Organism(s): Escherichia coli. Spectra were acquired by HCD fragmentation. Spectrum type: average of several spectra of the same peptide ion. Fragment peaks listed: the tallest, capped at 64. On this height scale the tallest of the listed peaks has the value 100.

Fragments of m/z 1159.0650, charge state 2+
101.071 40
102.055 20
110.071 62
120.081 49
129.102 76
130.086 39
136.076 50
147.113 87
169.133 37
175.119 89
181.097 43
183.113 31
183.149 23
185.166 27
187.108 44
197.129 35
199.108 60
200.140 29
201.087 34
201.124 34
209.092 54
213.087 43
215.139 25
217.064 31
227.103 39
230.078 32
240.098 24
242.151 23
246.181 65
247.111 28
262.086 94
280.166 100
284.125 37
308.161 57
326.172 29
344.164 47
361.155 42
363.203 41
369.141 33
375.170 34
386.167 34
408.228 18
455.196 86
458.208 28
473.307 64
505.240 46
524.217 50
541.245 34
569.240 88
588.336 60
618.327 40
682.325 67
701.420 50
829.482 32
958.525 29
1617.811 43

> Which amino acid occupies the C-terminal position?
Lysine (K)

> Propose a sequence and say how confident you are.
1) EPVM[Oxidation]NLSESEVQEQLDNLVK, secure, 99%

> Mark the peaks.
101.07 Imm-Q | 102.06 a1 | 129.10 y1-H2O | 130.09 y1-NH3 | 147.11 y1 | 199.11 a2 | 209.09 b2-H2O | 227.10 b2 | 246.18 y2 | 308.16 b3-H2O | 326.17 b3 | 344.16 PVM[Oxidation] internal | 361.16 VM[Oxidation]N internal | 375.17 M[Oxidation]NL internal | 386.17 QEQ internal | 455.20 b4-H2O | 458.21 PVM[Oxidation]N internal | 473.31 y4 | 569.24 b5-H2O | 588.34 y5 | 682.33 b6-H2O | 701.42 y6 | 829.48 y7 | 958.53 y8 | 1617.81 y14

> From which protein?
UPF0502 protein YceH (yceH, P29217), residues 45 to 64.

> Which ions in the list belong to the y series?
y1, y2, y4, y5, y6, y7, y8 and y14.

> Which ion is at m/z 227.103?
m/z 227.103 = b2; the first 2 residues (EP), charge 1+.

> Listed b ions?
b2 and b3.